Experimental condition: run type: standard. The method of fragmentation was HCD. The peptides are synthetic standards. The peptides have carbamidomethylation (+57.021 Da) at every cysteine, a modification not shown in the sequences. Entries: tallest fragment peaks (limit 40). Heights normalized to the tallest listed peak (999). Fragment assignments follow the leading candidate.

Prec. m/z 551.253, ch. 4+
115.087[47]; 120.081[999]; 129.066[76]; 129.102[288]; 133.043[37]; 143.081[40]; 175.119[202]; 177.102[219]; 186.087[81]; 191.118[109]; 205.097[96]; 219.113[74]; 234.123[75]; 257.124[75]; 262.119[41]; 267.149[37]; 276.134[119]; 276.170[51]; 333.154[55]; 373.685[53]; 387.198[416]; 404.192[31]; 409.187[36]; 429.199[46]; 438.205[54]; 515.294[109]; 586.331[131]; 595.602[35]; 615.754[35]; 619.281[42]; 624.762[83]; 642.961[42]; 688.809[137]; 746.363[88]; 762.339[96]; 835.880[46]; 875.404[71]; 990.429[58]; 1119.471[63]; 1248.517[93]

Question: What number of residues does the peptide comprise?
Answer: Number of residues: 19.

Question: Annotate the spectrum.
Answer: 175.12 = y1, 387.20 = y3, 515.29 = y4, 586.33 = y5, 746.36 = y6, 373.69 = y6^2+, 875.40 = y7, 438.21 = y7^2+, 990.43 = y8, 1119.47 = y9, 1248.52 = y10, 624.76 = y10^2+, 688.81 = y11^2+, 762.34 = y12^2+, 835.88 = y13^2+, 595.60 = y14^3+, 619.28 = y15^3+, 642.96 = y16^3+, 129.07 = b2, 276.13 = b3, 429.20 = y7-H2O^2+, 615.75 = y10-H2O^2+, 115.09 = internal-AA-CO, 143.08 = internal-AA, 177.10 = internal-GF-CO, 186.09 = internal-AN, 191.12 = internal-FA-CO, 205.10 = internal-GF, 219.11 = internal-FA, 234.12 = internal-NF-CO, 257.12 = internal-AAN, 262.12 = internal-NF, 276.17 = internal-FK, 333.15 = internal-ANF, 404.19 = internal-FAAN, 409.19 = internal-NFF, 120.08 = imm F, 133.04 = imm C(cam)

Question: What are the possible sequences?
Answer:
* AGFAANFFKEEDECAKPDR, probability 0.99

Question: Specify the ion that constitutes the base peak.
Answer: For m/z 120.081, the assignment is imm F: the immonium ion of phenylalanine.

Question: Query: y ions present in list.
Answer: y1, y3, y4, y5, y6, y7, y8, y9, y10, y11, y12, y13, y14, y15 and y16.

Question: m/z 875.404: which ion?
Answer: m/z 875.404 is labelled y7, which refers to the last 7 residues (ECAKPDR), charge 1+.